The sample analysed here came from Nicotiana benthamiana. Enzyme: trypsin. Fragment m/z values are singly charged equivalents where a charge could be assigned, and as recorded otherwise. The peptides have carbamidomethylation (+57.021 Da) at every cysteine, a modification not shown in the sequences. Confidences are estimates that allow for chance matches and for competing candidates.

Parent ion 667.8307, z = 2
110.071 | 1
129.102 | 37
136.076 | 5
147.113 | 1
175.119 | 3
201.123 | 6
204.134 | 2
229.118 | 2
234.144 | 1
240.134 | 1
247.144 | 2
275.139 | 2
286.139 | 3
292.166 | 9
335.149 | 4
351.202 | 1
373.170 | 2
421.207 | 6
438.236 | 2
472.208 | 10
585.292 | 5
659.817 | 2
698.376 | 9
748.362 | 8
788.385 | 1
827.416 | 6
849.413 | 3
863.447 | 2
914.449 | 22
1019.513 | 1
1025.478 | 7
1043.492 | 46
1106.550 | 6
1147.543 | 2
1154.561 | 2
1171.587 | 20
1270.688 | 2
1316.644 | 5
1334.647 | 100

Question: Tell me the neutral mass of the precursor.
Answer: First m/z − 1.00728, then × 2: 1333.647 Da.

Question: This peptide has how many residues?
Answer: The peptide has 10 residues.

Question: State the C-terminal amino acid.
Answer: Residue: arginine (R).

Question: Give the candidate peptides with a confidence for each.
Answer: YKESELIHCR, 0.99

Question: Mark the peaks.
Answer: immonium H = 110.071 | immonium Y = 136.076 | y(1) = 175.119 | b(2)-NH3 = 275.139 | b(2) = 292.166 | y(2) = 335.149 | b(3) = 421.207 | y(3) = 472.208 | y(4) = 585.292 | y(5) = 698.376 | y(6) = 827.416 | b(7) = 863.447 | y(7) = 914.449 | y(8)-H2O = 1025.478 | y(8) = 1043.492 | y(9)-NH3 = 1154.561 | y(9) = 1171.587 | parent = 1334.647

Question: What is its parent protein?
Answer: Chlorophyll a-b binding protein, chloroplastic (LOC104239439, A0A1U7XJY4, Nicotiana sylvestris), residues 84 to 93 (other genes whose proteins hold it: 4).